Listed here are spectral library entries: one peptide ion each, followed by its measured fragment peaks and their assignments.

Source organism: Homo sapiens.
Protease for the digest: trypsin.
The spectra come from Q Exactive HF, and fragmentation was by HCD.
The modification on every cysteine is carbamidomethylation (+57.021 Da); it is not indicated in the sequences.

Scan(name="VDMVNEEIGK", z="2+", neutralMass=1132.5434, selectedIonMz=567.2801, Mz=[120.081,123.117,129.066,129.102,130.086,133.043,136.076,141.837,143.082,147.113,157.134,160.043,166.159,169.097,171.076,173.055,173.129,175.119,178.053,183.113,185.129,185.165,186.124,187.108,197.129,201.124,202.108,203.122,204.134,210.025,212.103,214.119,215.103,215.139,219.080,221.128,237.135,244.093,244.166,247.075,276.168,284.186,304.018,311.172,317.219,328.133,346.143,367.259,373.135,385.270,399.215,415.590,422.670,430.241,431.216,436.176,442.204,442.302,444.172,445.255,445.674,446.261,449.184,458.189,458.257,460.292,474.111,478.195,478.696,485.286,486.627,494.182,500.133,509.628,511.303,513.140,522.145,529.310,549.133,558.138,571.292,575.303,603.246,630.357,672.320,689.346,692.373,748.206,767.415,788.415,797.429,804.294,805.460,861.424,917.378,919.454,933.515,988.414,1034.481,1141.578], height=[14,3,3,24,12,3,10,3,6,18,18,4,3,11,3,3,8,9,17,4,6,8,3,14,2,10,18,7,10,17,4,6,19,3,3,3,3,10,8,3,3,3,3,4,9,3,8,4,9,3,4,3,6,16,7,5,4,3,4,4,4,5,3,24,3,3,3,3,4,100,5,10,4,5,4,3,15,5,3,11,7,4,3,5,3,27,12,3,5,16,4,5,7,3,3,13,3,3,12,4], label=["","","","y1-H2O","y1-NH3","","","","","y1","","","","","","","","","","","","","y2-H2O","a2","","","","","y2","","","","b2","","","","","","","","","","","","y3","b3-H2O","b3","","internal NEE","","","","","","","","","","","","","y4","","","","","","","","","","","","","","","","","","","","y5","","","y6-NH3","y6","","","","y7","","","","","","y8","","","y9",""])
Estimated confidence: 0.99

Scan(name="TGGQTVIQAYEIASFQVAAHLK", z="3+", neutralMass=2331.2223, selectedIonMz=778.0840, Mz=[120.081,129.102,130.065,130.086,131.082,134.045,136.076,147.113,159.076,159.092,170.060,173.128,175.087,175.119,179.049,183.113,185.092,185.165,186.087,187.144,191.066,197.128,201.123,206.100,210.026,212.103,213.160,215.139,219.149,225.098,227.102,229.119,230.114,233.124,233.165,235.108,242.149,244.109,247.144,251.121,254.150,260.197,261.159,262.151,279.116,304.129,306.160,330.182,331.141,344.159,378.185,379.161,390.163,397.257,407.209,450.234,460.221,461.201,478.229,506.275,508.255,521.199,526.263,539.330,560.271,618.300,635.318,636.315,638.399,640.366,705.275,707.350,722.301,750.345,820.435,821.381,856.453,866.422,913.524,931.469,948.391,948.494,950.418,1000.559,1049.540,1065.452,1071.595,1083.721,1084.725,1111.457,1148.611,1178.536,1182.496,1184.674,1219.655,1220.643,1277.604,1279.727,1313.716,1476.779], height=[51,28,17,9,6,6,100,11,15,36,6,6,7,20,10,7,6,20,7,10,13,7,13,9,8,8,10,10,7,8,14,9,25,6,10,10,8,12,7,73,8,6,6,8,97,8,9,11,8,8,44,12,11,8,11,9,6,14,8,10,27,8,8,12,7,6,20,34,10,7,7,99,8,16,54,21,7,6,9,7,18,27,31,18,43,72,24,11,16,12,12,72,15,9,8,7,35,9,9,6], label=["Imm-F","y1-H2O","","y1-NH3","a2","","Imm-Y","y1","b2","","","","","","","","","","","","","","","","","","","","","","","","","","","","","","","","","y2","","","","","","","","b4","","","","y3","","","","","","","","","b6-H2O","y5","","","","","y6","","","","","","","","b9","","y8","","","","","y9","","","y10","","","","","","","y11","","","","","y12","y13"])
Estimated confidence: 0.99

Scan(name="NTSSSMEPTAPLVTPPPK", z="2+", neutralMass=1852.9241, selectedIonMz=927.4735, Mz=[120.081,124.182,126.055,129.102,130.086,136.076,143.082,147.113,159.092,160.043,171.077,175.119,176.020,178.053,178.062,188.103,195.113,198.087,206.280,209.139,210.025,216.098,218.150,231.866,237.135,240.098,244.093,244.166,251.150,252.134,258.108,260.041,261.090,267.110,270.145,277.155,285.120,288.101,304.015,310.177,310.213,327.130,341.145,341.218,345.141,354.142,355.126,359.242,372.151,375.135,388.208,406.197,420.260,423.164,428.289,438.271,441.172,459.184,470.190,480.283,539.318,555.190,559.335,569.261,572.214,573.198,579.351,590.225,608.235,612.338,638.387,662.390,680.398,684.231,701.258,702.245,719.267,720.253,737.281,777.385,838.366,848.524,910.479,918.953,919.563,945.463,1020.615,1099.652,1117.660,1173.571,1174.573,1228.698,1246.705,1267.635,1377.749,1384.710,1464.785,1465.781,1551.825,1639.834], height=[10,3,3,8,4,5,5,7,7,7,4,14,5,41,3,8,3,3,9,3,46,44,3,4,5,3,6,8,8,3,4,3,5,3,4,3,7,3,7,3,3,3,3,22,3,5,3,7,10,3,3,3,3,4,4,100,9,7,3,3,19,3,3,5,6,4,4,7,5,4,3,5,9,3,4,5,7,7,5,3,3,21,3,3,5,3,3,5,77,3,5,5,13,3,6,5,4,5,4,4], label=["","","","y1-H2O","y1-NH3","","","y1","","","","","","","","a2","internal PP","b2-H2O","","","","b2","","","","","","y2","","internal PTA-H2O","","","internal ME","","internal PTA","","b3-H2O","","","","internal PLV","","","y3","","","","","b4-H2O","","","","y4-H2O","","","y4","","b5-H2O","","internal PTAPL","y5","","y11^2+","","","","internal PTAPLV","b6-H2O","b6","","y6","","","","","","b7-H2O","b7-NH3","b7","","","y8","","precursor-NH3^2+","y9","","y10","y11-H2O","y11","","","y12-H2O","y12","","y13","","y14","y14 M+1","",""])
Estimated confidence: 0.99